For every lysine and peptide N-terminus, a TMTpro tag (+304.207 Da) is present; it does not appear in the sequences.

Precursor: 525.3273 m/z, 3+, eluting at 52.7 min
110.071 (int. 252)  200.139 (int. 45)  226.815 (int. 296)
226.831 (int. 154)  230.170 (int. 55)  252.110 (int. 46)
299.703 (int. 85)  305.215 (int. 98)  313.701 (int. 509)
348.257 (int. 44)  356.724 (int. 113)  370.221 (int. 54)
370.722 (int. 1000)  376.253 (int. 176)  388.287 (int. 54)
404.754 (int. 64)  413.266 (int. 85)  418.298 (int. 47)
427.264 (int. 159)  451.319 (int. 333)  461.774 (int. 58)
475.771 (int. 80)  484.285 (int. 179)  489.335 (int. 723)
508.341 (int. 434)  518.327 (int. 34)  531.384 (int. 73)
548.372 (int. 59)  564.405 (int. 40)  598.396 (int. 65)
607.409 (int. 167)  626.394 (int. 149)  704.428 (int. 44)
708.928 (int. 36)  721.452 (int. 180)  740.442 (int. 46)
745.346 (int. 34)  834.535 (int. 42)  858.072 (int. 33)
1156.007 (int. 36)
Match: ALHNLNVGK
ID confidence: confident
Lower-ranked matches: none
Modifications: only the fixed ones | Formula: C58[13C]14H122N16[15N]4O18 | Calculated mass: 1572.9597 Da | Error: +0.2 ppm | Share of listed intensity explained: 76% | Bond coverage: 8 of 8 | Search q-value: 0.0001 | Precursor neutral mass: 1572.960 Da
Fragment assignments:
- immonium H, 110.07
- internal-HN, 252.11
- intact tag, 305.22
- b3^2+, 313.70
- a1, 348.26
- b4^2+, 370.72
- b1, 376.25
- b5^2+, 427.26
- y1, 451.32
- b6-NH3^2+, 475.77
- b6^2+, 484.29
- b2, 489.34
- y2, 508.34
- a3, 598.40
- y3, 607.41
- b3, 626.39
- y4-NH3, 704.43
- y4, 721.45
- b4, 740.44
- y5, 834.54

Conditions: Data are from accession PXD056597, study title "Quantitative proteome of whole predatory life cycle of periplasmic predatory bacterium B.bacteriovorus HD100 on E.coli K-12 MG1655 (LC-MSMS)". The sample comes from Bdellovibrio bacteriovorus HD100. Sample details: strain: HD100 and K-12 MG1655; material: cell pellet; genotype: wild type; medium: Ca/HEPES buffer. Proteolysis was carried out with trypsin. The peptides were measured on Orbitrap Fusion Lumos.